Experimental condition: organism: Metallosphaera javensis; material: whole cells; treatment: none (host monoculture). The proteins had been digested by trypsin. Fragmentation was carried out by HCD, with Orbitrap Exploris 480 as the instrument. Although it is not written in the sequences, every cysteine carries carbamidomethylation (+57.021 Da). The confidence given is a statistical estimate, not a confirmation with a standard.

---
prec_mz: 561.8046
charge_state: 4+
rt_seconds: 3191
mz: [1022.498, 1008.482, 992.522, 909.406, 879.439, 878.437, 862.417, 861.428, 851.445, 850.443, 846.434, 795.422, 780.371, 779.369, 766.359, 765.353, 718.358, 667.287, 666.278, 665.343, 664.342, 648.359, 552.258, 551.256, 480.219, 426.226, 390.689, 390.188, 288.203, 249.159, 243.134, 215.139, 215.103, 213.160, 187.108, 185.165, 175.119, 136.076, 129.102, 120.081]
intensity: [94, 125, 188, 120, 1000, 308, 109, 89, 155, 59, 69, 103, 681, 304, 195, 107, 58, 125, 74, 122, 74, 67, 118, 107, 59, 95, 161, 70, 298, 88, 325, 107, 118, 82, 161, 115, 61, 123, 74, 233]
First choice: IQIQNIVASANMHVHVNLDK (0.60); or anything else (0.40)
Measured neutral mass: 2243.189 Da
Annotated peaks:
m/z 129.102: y1-H2O
m/z 718.358: y13(2+)